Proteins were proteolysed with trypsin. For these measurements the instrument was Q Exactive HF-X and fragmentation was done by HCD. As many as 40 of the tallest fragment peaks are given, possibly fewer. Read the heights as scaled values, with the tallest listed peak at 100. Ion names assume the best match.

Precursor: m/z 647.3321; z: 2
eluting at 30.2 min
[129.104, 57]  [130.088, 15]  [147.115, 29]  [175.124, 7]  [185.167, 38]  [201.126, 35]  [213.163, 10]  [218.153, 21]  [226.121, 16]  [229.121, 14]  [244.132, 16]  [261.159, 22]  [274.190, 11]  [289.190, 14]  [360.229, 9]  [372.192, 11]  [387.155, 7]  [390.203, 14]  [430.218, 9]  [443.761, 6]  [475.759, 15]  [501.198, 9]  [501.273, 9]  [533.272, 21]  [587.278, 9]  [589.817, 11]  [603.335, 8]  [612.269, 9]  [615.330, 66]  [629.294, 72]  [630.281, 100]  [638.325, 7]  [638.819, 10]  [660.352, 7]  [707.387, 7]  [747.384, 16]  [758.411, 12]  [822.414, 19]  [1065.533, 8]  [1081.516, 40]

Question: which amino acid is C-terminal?
K, lysine.

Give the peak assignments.
147.115 y1 +K | 218.153 y2 +A | 289.190 y3 +A | 360.229 y4 +A | 707.387 y7 +SM(ox)I | 822.414 y8 +D | 475.759 y9++ +K | 1065.533 y10 +D | 533.272 y10++ | 589.817 y11++ +L | 229.121 b2 +DL | 587.278 b5 +DKD | 129.104 y1-H2O | 130.088 y1-NH3 | 758.411 y8-CH4SO | 443.761 y9-CH4SO++ | 501.273 y10-CH4SO++ | 201.126 a2 | 615.330 parent-CH4SO++ | 638.325 parent-H2O++ | 638.819 parent-NH3++

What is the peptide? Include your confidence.
DLDKDSM(ox)IAAAK
Confidence: very strong

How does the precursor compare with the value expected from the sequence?
Computed m/z 647.3214, giving +16.6 ppm error.